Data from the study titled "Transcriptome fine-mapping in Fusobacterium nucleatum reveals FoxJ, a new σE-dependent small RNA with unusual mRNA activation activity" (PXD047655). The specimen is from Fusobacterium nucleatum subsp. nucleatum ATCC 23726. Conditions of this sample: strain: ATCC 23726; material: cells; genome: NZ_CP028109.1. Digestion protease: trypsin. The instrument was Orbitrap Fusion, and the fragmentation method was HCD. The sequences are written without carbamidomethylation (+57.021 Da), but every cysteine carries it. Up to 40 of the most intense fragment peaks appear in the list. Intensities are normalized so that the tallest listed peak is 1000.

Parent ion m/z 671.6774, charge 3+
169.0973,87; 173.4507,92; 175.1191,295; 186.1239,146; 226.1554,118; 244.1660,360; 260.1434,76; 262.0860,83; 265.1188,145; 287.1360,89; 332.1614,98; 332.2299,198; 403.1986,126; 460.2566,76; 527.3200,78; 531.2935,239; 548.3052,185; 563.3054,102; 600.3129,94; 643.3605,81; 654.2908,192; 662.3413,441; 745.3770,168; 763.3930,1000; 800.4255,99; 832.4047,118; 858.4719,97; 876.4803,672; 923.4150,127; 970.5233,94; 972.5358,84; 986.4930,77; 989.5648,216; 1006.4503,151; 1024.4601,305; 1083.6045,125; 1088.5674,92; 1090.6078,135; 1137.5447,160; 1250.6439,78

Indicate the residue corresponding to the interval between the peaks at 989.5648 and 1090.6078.
For a gap of 101.0430, the match is threonine (T), with residue mass 101.0477.

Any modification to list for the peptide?
No modification to report.

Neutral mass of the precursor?
It is 2012.010 Da, since (m/z − 1.00728) × 3 gives that value.

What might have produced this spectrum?
KPAYAMTCTLLTNSEGKK (very high)

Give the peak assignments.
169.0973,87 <internal-PA>; 173.4507,92 <unassigned>; 175.1191,295 <unassigned>; 186.1239,146 <internal-GK>; 226.1554,118 <b2>; 244.1660,360 <unassigned>; 260.1434,76 <unassigned>; 262.0860,83 <internal-TC>; 265.1188,145 <unassigned>; 287.1360,89 <unassigned>; 332.1614,98 <internal-PAY>; 332.2299,198 <y3>; 403.1986,126 <internal-PAYA>; 460.2566,76 <b4>; 527.3200,78 <unassigned>; 531.2935,239 <b5>; 548.3052,185 <y5>; 563.3054,102 <unassigned>; 600.3129,94 <unassigned>; 643.3605,81 <unassigned>; 654.2908,192 <unassigned>; 662.3413,441 <unassigned>; 745.3770,168 <b7-H2O>; 763.3930,1000 <unassigned>; 800.4255,99 <unassigned>; 832.4047,118 <unassigned>; 858.4719,97 <y8-H2O>; 876.4803,672 <y8>; 923.4150,127 <b8>; 970.5233,94 <unassigned>; 972.5358,84 <y9-NH3>; 986.4930,77 <unassigned>; 989.5648,216 <y9>; 1006.4503,151 <b9-H2O>; 1024.4601,305 <b9>; 1083.6045,125 <unassigned>; 1088.5674,92 <unassigned>; 1090.6078,135 <y10>; 1137.5447,160 <b10>; 1250.6439,78 <unassigned>